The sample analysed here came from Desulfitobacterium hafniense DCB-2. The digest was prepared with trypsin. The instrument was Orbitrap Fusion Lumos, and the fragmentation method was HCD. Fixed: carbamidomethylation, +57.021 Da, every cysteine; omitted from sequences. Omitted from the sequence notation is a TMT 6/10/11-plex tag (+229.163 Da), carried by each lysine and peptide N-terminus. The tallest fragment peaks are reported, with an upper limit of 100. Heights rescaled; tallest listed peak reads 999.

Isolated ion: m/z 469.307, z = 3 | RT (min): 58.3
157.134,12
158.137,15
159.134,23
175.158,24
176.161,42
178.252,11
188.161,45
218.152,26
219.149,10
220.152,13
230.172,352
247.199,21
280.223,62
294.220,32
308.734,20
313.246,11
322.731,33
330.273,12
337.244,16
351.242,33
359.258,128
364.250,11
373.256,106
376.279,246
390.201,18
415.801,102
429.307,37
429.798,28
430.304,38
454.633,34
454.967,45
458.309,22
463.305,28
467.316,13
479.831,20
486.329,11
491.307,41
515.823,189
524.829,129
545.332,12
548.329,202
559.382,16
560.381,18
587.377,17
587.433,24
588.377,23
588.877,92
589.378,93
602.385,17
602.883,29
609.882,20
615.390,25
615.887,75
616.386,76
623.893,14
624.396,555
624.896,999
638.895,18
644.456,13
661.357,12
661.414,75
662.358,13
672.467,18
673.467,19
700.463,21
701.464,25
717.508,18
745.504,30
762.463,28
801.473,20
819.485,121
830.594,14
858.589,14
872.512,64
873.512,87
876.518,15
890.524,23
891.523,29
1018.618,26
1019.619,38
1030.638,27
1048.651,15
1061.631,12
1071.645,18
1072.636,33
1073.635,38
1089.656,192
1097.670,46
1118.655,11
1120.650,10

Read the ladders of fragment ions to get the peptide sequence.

Neutral precursor mass: 1404.899 Da, from m/z 469.307 at charge 3+.

y series, C-terminal end first, starting from the mass of water plus a proton (19.018):
y1 376.279: +357.261 = K(+229.16)
y2 491.307: +115.028 = D
y3 548.329: +57.022 = G
y4 661.414: +113.085 = L/I
y5 762.463: +101.049 = T
y6 819.485: +57.022 = G
How far from the last y ion to MH+? 586.42 = K(+229.16) with the terminal +229.16

Take a proton (1.007) as the start and read the b series from the N-terminus:
b1 587.433: +586.426 = K(+229.16) with the terminal +229.16
b2 644.456: +57.023 = G
b3 745.504: +101.048 = T
b4 858.589: +113.085 = L/I
b6 1030.638: +172.049 = possibly D + G (order not shown)
Spacing between the final b ion and MH+ minus water: 357.26 = K(+229.16)

Assigned peptide KGTIGDK, theoretical mass 1404.891 Da. The ladders do not distinguish L from I.

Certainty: almost certain, 99%
Assignments: 230.172 [whole tag], 294.220 [b1²⁺], 322.731 [b2²⁺], 364.250 [b3-H2O²⁺], 373.256 [b3²⁺], 376.279 [y1], 429.798 [b4²⁺], 458.309 [b5²⁺], 463.305 [precursor-H2O³⁺], 491.307 [y2], 515.823 [b6²⁺], 548.329 [y3], 587.433 [b1], 644.456 [b2], 661.414 [y4], 717.508 [a3], 745.504 [b3], 762.463 [y5], 801.473 [y6-H2O], 819.485 [y6], 830.594 [a4], 858.589 [b4], 1030.638 [b6]